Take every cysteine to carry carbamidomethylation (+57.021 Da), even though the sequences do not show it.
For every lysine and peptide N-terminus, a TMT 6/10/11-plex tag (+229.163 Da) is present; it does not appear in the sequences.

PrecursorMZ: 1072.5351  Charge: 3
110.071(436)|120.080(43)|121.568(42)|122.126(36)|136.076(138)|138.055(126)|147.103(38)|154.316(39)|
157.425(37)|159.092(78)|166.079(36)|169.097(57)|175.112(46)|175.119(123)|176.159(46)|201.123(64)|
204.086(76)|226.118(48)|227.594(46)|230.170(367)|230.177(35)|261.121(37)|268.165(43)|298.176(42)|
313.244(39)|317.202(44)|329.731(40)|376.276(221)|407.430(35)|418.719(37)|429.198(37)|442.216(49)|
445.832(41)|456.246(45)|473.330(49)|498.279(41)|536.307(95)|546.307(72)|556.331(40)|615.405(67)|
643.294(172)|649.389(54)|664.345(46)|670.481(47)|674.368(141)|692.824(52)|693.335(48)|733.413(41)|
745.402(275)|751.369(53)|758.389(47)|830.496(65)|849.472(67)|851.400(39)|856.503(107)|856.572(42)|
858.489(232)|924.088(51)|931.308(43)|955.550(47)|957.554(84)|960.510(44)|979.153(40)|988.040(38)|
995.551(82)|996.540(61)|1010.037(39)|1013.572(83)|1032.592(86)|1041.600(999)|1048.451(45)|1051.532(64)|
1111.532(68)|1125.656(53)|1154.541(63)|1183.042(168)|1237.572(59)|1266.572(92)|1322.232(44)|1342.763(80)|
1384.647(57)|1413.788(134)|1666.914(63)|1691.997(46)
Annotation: {"y1 +K": 376.276, "y2 +C": 536.307, "y3 +L": 649.389, "y5 +AE": 849.472, "y6 +F": 996.540, "b1 +S": 317.202, "b4 +SAA": 546.307, "b5 +Q": 674.368, "b6 +A": 745.402, "b7 +I": 858.489, "b8 +H": 995.551, "b8^2+": 498.279, "a7": 830.496, "imm. H": 110.071, "imm. F": 120.080, "imm. Y": 136.076, "cleaved tag": 230.170}
Candidate: SSAAQAIHPGYGFLSENMEFAELCK, probable
Modified residues: only the fixed ones
Calculated mass: 3214.5833 Da
Precursor error: +0.1 ppm
Share of listed intensity explained: 33%
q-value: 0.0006
Taxon: Mus musculus
Observed mass: 3214.583 Da

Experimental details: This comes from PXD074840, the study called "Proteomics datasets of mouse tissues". The sample originates from Mus musculus. Sample conditions: strain: C57BL/6N; sex: male and female mixed in TMT set. Protein digestion was performed with trypsin. Note that the data were acquired on Orbitrap Exploris 240 with HCD fragmentation.